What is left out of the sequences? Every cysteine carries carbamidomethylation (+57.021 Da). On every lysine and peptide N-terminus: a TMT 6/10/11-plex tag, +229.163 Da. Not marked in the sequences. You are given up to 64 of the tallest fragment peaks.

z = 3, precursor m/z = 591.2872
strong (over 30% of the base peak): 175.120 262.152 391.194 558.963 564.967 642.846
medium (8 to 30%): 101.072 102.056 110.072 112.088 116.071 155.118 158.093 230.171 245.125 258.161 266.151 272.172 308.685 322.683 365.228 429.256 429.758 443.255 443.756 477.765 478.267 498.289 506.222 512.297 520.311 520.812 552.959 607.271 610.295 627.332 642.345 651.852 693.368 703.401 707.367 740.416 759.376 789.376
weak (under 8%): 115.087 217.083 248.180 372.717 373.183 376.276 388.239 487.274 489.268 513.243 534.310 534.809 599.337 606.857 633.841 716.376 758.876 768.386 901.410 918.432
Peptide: EREIQS[+79.9663]ITDESR
Reliability: 0.99
PTMs: phosphorylation on S6; Chemical formula: C66[13C]4H120N20[15N]O30P; Error: +2.6 ppm; Matched intensity: 43%; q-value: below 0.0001; Source protein: Solute carrier family 12 member 5 (Slc12a5, Q91V14); Species: Mus musculus
Annotation:
101.072 → immonium Q
102.056 → immonium E
112.088 → immonium R-17
158.093 → y1-17
175.120 → y1
230.171 → tag ion
245.125 → y2-17
258.161 → b2^2
262.152 → y2
322.683 → b3^2
373.183 → y3-18
391.194 → y3
443.255 → b5^2
443.756 → b5^2+i
477.765 → b6-98^2
498.289 → b2-17
506.222 → y4
534.310 → b7-98^2
607.271 → y5
627.332 → b3-17
642.345 → b9-98^2
740.416 → b4-17
789.376 → y7-98

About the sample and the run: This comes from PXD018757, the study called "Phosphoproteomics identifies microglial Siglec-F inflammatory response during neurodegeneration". Taxonomy: Mus musculus. The sample: method: TMT labelled, phosphopeptide enrichment, LC-MS/MS. For digestion, trypsin was used. Which fragmentation method? HCD.